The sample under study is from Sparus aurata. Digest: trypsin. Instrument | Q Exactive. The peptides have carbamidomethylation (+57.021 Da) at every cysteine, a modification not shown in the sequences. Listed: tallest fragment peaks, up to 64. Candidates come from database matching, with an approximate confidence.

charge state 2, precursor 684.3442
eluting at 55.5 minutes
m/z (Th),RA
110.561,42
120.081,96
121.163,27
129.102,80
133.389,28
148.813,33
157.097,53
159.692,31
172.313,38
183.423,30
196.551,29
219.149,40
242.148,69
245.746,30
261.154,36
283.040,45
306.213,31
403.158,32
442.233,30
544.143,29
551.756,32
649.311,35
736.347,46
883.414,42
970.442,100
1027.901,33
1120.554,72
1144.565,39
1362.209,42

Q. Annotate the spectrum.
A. 261.154 y2 +NK; 649.311 y6; 736.347 y7 +S; 883.414 y8 +F; 970.442 y9 +S; 157.097 b2 +GV; 129.102 a2; 120.081 F immonium

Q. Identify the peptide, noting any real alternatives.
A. GVLQSFSGTETNK - confident

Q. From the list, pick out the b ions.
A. b2.